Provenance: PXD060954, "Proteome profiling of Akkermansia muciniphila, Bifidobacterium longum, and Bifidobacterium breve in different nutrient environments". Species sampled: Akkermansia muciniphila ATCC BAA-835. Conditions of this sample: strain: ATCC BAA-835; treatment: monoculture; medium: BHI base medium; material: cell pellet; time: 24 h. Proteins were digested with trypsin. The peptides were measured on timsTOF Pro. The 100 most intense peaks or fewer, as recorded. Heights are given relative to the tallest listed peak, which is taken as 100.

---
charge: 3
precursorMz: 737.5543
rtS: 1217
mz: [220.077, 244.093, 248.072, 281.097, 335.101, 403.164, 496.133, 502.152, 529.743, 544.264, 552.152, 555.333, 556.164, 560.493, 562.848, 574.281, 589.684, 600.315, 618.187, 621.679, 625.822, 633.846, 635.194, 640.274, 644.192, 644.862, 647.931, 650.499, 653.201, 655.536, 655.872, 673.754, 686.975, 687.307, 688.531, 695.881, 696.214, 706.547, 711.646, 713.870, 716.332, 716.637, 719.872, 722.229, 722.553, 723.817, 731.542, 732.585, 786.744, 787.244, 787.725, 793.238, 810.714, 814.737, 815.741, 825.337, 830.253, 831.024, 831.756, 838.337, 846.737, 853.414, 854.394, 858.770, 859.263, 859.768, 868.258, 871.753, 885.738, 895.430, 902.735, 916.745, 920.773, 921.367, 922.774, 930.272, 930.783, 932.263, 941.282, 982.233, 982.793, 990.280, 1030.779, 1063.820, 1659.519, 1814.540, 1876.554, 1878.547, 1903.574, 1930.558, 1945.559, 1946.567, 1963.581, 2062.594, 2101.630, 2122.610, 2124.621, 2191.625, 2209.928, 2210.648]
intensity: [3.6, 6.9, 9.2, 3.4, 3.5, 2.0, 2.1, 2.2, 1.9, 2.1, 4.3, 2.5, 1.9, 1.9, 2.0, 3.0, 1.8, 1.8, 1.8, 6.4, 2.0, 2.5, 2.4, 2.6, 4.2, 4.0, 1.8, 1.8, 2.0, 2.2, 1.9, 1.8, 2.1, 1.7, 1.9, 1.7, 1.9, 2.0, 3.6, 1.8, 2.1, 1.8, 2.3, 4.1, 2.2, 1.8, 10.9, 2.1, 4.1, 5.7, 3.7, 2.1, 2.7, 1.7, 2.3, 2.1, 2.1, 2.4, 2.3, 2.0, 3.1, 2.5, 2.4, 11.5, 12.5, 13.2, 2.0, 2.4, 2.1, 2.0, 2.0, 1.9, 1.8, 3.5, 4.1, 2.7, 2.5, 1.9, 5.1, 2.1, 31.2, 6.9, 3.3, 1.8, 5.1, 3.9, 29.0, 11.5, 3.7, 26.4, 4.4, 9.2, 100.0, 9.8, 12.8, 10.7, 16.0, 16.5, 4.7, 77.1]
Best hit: unknown
Neutral mass: 2209.641 Da